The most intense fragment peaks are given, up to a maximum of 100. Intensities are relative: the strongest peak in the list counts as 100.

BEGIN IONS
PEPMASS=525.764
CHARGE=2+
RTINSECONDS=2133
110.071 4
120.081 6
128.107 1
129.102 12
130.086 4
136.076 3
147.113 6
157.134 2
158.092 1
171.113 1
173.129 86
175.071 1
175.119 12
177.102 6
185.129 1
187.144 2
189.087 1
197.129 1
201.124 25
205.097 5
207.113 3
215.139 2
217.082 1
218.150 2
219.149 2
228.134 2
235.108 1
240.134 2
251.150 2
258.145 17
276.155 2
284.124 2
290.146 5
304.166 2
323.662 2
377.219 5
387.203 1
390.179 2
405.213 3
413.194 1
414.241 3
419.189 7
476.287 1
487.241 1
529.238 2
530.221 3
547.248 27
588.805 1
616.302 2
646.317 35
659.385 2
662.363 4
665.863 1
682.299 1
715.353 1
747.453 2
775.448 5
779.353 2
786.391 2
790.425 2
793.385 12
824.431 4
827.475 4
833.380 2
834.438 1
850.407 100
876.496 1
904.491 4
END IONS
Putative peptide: SLGFVQEDR
ID confidence: confident, 99%
Calculated mass: 1049.5142 Da
Matched intensity: 78%
Backbone bonds with an ion: 7 of 8
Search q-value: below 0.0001
Source protein: Molybdopterin oxidoreductase (SMUL_2141, A0AA86AN15)
Residues: 511-519
Protein's organism: Sulfurospirillum multivorans
Observed mass: 1049.513 Da
Annotation: 175.119 (y1), 290.146 (y2), 419.189 (y3), 547.248 (y4), 646.317 (y5), 323.662 (y5^2+), 793.385 (y6), 850.407 (y7), 201.124 (b2), 258.145 (b3), 405.213 (b4), 158.092 (y1-NH3), 529.238 (y4-H2O), 530.221 (y4-NH3), 833.380 (y7-NH3), 240.134 (b3-H2O), 387.203 (b4-H2O), 173.129 (a2), 377.219 (a4), 171.113 (int(LG)), 177.102 (int(GF-CO)), 205.097 (int(GF)), 228.134 (int(VQ)), 304.166 (int(GFV)), 120.081 (immonium F)

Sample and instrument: Organisms in this study: Sulfurospirillum multivorans and Sulfurospirillum cavolei NBRC 109482. Sample details: material: cells; extract: crude extract, short SDS gel cleanup. For digestion, trypsin was used. Instrument: Orbitrap Fusion, HCD.